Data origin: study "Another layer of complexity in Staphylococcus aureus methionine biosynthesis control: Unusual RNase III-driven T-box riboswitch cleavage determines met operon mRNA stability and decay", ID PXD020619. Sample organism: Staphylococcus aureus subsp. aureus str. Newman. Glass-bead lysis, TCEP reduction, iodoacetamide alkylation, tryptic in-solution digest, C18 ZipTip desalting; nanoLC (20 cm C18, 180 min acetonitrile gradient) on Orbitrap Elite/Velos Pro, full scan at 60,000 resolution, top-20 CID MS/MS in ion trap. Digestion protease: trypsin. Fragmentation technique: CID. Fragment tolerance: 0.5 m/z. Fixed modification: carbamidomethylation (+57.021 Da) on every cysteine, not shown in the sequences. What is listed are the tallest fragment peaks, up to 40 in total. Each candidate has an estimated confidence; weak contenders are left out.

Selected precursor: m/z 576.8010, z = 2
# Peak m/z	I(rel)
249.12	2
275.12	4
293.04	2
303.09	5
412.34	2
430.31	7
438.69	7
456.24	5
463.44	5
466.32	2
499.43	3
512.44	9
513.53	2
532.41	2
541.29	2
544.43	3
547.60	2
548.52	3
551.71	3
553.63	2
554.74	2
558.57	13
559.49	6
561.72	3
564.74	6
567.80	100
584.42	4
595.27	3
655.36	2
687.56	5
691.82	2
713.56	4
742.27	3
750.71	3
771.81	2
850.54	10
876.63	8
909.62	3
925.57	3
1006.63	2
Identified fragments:
430.31	y4
558.57	y5
687.56	y6
850.54	y7
499.43	y8^2+
303.09	b2
466.32	b3
595.27	b4
1006.63	b8
412.34	y4-H2O
541.29	y5-NH3
275.12	a2
567.80	prec-H2O^2+
559.49	y5 13C
Likeliest peptide: [+26.0157]-EFYEKPSVK, probability 75% or other, probability 25%
Neutral mass: 1151.587 Da